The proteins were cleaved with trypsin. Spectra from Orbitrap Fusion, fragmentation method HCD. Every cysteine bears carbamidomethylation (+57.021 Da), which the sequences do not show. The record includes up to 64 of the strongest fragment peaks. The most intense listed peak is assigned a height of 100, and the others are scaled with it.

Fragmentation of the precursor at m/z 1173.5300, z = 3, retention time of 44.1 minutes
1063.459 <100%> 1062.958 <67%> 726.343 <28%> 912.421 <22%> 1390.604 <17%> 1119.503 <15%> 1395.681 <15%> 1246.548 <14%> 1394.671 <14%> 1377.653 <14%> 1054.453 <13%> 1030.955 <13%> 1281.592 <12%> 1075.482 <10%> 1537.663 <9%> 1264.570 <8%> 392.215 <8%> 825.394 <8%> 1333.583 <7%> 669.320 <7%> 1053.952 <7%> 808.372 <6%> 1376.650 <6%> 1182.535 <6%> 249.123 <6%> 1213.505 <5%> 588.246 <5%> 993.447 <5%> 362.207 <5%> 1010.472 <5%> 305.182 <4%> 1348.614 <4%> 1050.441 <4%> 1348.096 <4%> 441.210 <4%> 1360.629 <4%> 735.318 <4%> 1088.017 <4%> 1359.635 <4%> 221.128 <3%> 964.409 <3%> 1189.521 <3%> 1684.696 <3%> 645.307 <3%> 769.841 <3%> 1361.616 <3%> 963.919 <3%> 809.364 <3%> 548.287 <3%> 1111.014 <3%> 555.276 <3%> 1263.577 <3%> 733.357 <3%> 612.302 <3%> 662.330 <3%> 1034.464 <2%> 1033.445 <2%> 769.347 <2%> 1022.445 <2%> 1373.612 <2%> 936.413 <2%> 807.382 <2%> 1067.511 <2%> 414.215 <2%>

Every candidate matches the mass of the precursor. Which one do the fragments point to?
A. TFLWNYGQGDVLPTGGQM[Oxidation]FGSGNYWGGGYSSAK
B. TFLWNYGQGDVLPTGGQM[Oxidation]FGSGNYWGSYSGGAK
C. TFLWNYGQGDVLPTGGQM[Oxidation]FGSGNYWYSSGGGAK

TFLWNYGQGDVLPTGGQM[Oxidation]FGSGNYWGGGYSSAK, listed as A. Series b and y, matched ions: 27 for A, 24 for B and 23 for C.

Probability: 99%
Fragment ions: 221.128 a2, 249.123 b2, 305.182 y3, 362.207 b3, 392.215 y4, 414.215 internal LWN, 441.210 internal PTGGQ, 548.287 b4, 555.276 y5, 588.246 internal PTGGQM[Oxidation], 612.302 y6, 645.307 b5-NH3, 662.330 b5, 669.320 y7, 726.343 y8, 769.347 y15^2, 807.382 b6-H2O, 808.372 b6-NH3, 825.394 b6, 912.421 y9, 963.919 y19^2, 993.447 b8-NH3, 1010.472 b8, 1030.955 y21-CH4SO^2, 1053.952 y21-H2O^2, 1054.453 y21-NH3^2, 1062.958 y21^2, 1063.459 y21^2 isotope, 1075.482 y10, 1119.503 y22^2, 1182.535 b10, 1189.521 y11, 1246.548 y12, 1263.577 b11-H2O, 1264.570 b11-NH3, 1281.592 b11, 1333.583 y13, 1376.650 b12-H2O, 1377.653 b12-NH3, 1390.604 y14, 1394.671 b12, 1395.681 b12 isotope, 1537.663 y15, 1684.696 y16